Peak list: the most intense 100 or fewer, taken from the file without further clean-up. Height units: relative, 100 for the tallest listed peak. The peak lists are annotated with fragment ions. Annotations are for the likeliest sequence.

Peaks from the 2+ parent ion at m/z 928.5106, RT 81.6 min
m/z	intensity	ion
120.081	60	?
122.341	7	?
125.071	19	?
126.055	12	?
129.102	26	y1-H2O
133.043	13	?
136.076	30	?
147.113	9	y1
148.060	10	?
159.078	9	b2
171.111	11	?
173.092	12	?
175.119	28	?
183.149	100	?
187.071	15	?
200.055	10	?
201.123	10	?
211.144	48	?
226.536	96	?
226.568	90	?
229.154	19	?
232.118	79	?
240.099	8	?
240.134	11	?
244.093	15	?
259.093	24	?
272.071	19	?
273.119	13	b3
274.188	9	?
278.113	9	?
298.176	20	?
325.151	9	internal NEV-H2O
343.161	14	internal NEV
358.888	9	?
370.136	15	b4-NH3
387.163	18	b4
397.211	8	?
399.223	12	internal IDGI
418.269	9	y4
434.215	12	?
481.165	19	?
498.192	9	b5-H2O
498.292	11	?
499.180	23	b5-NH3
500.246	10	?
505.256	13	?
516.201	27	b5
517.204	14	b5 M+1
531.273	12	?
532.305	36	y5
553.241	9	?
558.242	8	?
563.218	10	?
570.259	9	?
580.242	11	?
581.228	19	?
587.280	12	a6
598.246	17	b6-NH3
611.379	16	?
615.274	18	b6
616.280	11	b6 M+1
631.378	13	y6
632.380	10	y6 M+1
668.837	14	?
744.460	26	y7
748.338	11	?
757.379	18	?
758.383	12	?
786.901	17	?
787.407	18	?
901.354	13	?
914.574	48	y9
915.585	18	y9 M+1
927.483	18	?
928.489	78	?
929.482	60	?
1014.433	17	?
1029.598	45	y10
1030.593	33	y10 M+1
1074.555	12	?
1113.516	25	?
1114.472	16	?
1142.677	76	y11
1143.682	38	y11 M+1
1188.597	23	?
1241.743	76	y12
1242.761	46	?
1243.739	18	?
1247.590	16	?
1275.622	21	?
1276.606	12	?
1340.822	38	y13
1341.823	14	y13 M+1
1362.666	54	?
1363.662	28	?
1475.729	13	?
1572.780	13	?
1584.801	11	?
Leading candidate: TGNNEVVIDGILVNGTLK - 99%
Mods: none
Formula: C80H138N22O28
Monoisotopic mass: 1855.0051 Da
Backbone bonds with an ion: 13 of 17
Protein match: GLUG motif-containing protein (Ferpe_1998, H9UEV3)
Residues: 121-138
Taxon: Fervidobacterium pennivorans
Observed mass: 1855.007 Da
Peptide ends: one end was not made by the enzyme

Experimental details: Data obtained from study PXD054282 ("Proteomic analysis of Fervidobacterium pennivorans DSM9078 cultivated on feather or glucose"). Sampled organism(s): Fervidobacterium pennivorans DSM 9078. Recorded for this sample: strain: DSM 9078; genome: CP003260. The proteins were cleaved with trypsin. What were the spectra measured on? Orbitrap Exploris 480.